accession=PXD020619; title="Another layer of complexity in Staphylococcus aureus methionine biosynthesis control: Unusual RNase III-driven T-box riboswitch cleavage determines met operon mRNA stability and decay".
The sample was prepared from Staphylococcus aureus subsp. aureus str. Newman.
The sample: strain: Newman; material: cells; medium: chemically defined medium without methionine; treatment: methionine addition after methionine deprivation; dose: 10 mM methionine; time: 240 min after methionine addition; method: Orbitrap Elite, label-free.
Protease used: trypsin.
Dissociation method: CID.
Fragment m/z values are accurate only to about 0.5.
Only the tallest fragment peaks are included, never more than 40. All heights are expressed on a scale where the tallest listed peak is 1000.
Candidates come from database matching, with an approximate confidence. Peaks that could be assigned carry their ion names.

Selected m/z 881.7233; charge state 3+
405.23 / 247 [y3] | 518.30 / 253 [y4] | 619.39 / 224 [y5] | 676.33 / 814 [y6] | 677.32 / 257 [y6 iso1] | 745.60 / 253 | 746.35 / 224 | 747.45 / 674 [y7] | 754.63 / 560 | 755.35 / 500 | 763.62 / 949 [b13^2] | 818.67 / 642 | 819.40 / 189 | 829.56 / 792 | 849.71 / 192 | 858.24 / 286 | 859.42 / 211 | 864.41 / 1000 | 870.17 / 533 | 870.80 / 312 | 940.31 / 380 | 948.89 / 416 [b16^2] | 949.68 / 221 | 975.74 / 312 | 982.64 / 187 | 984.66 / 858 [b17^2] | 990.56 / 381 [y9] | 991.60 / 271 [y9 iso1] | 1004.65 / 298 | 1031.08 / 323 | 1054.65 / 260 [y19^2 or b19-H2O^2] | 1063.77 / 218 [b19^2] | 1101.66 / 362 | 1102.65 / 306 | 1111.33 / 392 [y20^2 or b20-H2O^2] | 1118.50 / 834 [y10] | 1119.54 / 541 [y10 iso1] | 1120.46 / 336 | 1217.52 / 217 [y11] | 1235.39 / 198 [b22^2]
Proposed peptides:
1. [Carbamidomethyl]-QVHNESQTSEDNVQNEAGTIDDR | 25%
2. QVH[Carbamidomethyl]NESQTSEDNVQNEAGTIDDR | 20%
3. QVHNESQTSED[Carbamidomethyl]NVQNEAGTIDDR | 10%
4. QVHNESQTSE[Carbamidomethyl]DNVQNEAGTIDDR | 10%
The fragments leave the site open.
Neutral mass: 2642.148 Da